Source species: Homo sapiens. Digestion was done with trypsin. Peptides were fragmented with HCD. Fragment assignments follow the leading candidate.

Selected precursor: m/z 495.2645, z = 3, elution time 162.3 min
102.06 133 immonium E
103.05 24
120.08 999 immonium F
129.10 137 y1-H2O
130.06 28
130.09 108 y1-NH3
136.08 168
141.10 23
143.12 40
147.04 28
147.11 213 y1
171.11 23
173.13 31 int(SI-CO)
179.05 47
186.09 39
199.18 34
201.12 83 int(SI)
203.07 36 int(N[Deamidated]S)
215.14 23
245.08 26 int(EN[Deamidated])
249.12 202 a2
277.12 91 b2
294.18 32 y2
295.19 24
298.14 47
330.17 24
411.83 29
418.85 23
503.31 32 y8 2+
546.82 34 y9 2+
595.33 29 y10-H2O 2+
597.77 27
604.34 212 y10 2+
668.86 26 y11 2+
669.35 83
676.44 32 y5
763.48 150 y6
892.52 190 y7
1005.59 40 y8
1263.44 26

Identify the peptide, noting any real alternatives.
FEN[Deamidated]SIESLRLFK
P(correct): 99%
Other possibilities: none

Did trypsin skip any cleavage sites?
The enzyme failed to cut after R9, giving a count of 1.

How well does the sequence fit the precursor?
From the calculated m/z, 495.2646, an error of -0.1 ppm follows.